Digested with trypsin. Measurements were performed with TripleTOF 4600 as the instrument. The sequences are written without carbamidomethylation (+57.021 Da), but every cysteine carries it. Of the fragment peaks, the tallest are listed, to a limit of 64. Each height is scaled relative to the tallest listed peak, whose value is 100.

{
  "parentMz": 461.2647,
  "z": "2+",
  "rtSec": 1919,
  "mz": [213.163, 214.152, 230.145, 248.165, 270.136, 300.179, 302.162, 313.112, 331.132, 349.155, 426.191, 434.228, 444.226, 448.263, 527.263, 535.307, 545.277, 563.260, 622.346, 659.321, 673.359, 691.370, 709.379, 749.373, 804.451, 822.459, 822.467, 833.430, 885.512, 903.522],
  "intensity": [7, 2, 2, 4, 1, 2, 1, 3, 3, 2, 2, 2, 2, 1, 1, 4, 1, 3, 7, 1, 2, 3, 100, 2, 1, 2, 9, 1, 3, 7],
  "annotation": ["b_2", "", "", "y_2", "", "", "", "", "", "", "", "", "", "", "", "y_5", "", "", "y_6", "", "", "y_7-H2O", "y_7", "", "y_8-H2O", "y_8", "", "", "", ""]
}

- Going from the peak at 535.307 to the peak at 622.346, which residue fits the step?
  The gap comes to 87.039. The residue that fits is serine (S), residue mass 87.032.

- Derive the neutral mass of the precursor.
  920.515 Da; that is (m/z − 1.00728) times 2.

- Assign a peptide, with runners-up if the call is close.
  VISSSSITK - 99%